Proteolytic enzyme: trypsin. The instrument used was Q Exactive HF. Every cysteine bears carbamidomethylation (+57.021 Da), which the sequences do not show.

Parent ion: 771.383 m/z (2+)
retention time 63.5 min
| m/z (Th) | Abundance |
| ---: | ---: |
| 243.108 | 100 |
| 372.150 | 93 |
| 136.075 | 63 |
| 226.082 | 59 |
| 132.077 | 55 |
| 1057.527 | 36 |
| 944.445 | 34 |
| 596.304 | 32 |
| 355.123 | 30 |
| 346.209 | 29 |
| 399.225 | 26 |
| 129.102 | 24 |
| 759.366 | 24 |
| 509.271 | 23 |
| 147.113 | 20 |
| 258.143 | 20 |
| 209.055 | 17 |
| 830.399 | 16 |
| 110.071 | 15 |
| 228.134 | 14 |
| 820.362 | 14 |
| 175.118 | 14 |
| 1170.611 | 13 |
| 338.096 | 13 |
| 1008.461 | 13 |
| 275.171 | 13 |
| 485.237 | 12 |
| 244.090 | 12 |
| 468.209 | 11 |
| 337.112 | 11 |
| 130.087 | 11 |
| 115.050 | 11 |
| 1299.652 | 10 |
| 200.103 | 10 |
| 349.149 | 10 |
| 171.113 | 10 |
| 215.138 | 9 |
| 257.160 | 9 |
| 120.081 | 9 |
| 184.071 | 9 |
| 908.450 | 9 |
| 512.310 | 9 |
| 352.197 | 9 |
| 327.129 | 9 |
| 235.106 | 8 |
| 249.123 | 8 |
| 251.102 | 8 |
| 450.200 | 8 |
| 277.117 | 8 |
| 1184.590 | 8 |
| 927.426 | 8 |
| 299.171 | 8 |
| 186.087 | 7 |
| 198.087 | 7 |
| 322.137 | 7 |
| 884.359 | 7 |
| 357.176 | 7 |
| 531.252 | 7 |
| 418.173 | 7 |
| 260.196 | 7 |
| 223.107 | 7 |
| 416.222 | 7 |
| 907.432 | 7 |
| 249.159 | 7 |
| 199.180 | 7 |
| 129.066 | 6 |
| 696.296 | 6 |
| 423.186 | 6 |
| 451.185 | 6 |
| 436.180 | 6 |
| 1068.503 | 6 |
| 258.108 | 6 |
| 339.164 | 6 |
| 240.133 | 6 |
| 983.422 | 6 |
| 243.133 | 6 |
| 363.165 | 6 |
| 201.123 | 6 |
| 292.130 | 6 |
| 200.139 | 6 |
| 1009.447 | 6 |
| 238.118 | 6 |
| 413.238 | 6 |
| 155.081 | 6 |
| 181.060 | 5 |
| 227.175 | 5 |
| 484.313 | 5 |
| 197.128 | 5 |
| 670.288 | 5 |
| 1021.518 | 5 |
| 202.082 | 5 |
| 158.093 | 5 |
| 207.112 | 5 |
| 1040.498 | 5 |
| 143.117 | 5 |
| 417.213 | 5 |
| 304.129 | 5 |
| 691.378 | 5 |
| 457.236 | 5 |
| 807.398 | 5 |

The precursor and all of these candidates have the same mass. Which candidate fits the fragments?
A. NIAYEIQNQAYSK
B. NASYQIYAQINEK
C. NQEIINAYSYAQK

C = NQEIINAYSYAQK. Tally of matched b and y ions: 4 for A, 3 for B and 14 for C.

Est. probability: 0.99
Matched peaks: 147.11 y1, 275.17 y2, 346.21 y3, 509.27 y4, 596.30 y5, 759.37 y6, 830.40 y7, 944.45 y8, 1057.53 y9, 1170.61 y10, 1299.65 y11, 243.11 b2, 372.15 b3, 485.24 b4, 129.10 y1-H2O, 130.09 y1-NH3, 257.16 y2-H2O, 258.14 y2-NH3, 927.43 y8-NH3, 1040.50 y9-NH3, 226.08 b2-NH3, 355.12 b3-NH3, 468.21 b4-NH3, 457.24 a4, 158.09 internal-NA-CO, 186.09 internal-NA, 199.18 internal-II-CO, 200.10 internal-AQ, 200.14 internal-IN-CO, 207.11 internal-AY-CO, 223.11 internal-YS-CO, 227.18 internal-II, 228.13 internal-IN, 235.11 internal-AY, 243.13 internal-EI, 251.10 internal-YS, 258.11 internal-QE, 299.17 internal-INA, 304.13 internal-AYS-H2O, 322.14 internal-AYS, 349.15 internal-NAY, 363.17 internal-YAQ, 436.18 internal-NAYS, 450.20 internal-SYAQ, 136.08 imm(Y)
Likely co-fragmented peptide: TLHPDNMAAGPASYGMTDTM(ox)GR, 3+, precursor 770.67. Ions: 175.12 y1, 215.14 b2, 352.20 b3, 696.30 y6, 884.36 y8, 1008.46 b10